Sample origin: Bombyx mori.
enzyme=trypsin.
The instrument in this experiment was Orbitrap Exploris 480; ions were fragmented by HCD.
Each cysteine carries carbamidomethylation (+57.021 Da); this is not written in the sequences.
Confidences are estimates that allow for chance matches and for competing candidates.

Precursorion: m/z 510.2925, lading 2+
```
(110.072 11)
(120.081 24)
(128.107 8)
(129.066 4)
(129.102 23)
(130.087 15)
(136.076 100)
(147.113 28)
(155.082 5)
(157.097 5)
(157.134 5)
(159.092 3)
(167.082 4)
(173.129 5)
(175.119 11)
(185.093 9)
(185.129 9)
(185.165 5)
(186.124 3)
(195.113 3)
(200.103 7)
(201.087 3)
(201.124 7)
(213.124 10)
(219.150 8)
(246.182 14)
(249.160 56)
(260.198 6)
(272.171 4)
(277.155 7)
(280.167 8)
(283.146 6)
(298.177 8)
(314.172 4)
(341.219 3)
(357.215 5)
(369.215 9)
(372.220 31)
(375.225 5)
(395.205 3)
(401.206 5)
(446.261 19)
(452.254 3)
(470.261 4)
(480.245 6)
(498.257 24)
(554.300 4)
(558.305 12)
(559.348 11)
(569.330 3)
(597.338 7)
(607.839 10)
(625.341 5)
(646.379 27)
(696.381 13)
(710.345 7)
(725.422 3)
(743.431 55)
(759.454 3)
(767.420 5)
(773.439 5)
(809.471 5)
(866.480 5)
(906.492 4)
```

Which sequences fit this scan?
1. IYPSLAEVK, confident, 99%

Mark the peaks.
129.10 y1-H2O
130.09 y1-NH3
136.08 imm(Y)
147.11 y1
157.10 internal PS-CO
157.13 internal LA-CO
167.08 internal PS-H2O
173.13 internal SL-CO
185.09 internal PS
185.13 internal LA
201.09 internal AE
201.12 internal SL
246.18 y2
249.16 a2
277.16 b2
280.17 internal PSL-H2O
298.18 internal PSL
314.17 internal LAE
357.22 y3-H2O
369.22 internal PSLA
372.22 y7^2
375.23 y3
401.21 internal SLAE
446.26 y4
498.26 internal PSLAE
559.35 y5
646.38 y6
725.42 y7-H2O
743.43 y7
906.49 y8

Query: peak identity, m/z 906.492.
The ion y8 accounts for m/z 906.492: the last 8 residues (YPSLAEVK), charge 1+.

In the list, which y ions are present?
y1, y2, y3, y4, y5, y6, y7 and y8.

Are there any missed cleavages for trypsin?
No, none.

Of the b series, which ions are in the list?
b2.